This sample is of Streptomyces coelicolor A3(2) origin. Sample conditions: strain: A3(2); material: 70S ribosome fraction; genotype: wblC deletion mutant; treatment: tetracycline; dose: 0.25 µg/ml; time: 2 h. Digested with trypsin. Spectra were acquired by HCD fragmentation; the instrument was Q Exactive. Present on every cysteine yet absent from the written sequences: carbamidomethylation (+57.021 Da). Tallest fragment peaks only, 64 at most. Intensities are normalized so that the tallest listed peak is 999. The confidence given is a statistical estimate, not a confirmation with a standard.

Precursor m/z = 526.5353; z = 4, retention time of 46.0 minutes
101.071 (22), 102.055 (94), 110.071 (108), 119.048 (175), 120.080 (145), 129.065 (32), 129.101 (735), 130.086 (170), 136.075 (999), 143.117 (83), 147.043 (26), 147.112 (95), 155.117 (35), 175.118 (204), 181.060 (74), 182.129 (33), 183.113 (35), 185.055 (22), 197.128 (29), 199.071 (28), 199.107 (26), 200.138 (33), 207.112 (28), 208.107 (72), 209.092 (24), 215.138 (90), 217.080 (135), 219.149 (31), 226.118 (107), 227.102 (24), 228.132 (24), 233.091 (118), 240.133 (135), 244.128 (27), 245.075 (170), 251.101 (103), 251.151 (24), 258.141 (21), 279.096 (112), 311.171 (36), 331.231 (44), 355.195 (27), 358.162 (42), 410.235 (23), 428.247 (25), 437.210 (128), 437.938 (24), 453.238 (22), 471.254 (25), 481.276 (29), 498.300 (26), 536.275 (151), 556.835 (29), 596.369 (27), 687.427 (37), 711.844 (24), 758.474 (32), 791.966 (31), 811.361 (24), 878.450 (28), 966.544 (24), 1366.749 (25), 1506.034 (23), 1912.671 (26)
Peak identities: 147.112 (y1 +K), 331.231 (y3 +AI), 758.474 (y7), 556.835 (y10^2 +PEK), 279.096 (b2 +YD), 129.101 (y1-H2O), 130.086 (y1-NH3), 251.101 (a2), 355.195 (int. PEK), 358.162 (int. DEL), 428.247 (int. EKAV), 471.254 (int. LDKN), 102.055 (imm(E)), 136.075 (imm(Y))
Top hit: YDELLDKNPEKAVEKAIK [0.90]
PTMs: none | Calculated monoisotopic mass: 2102.1259 Da | Error: -6.6 ppm | Explained intensity: 47% | From protein: Large ribosomal subunit protein uL13 (rplM, Q53874) | Measured neutral mass: 2102.112 Da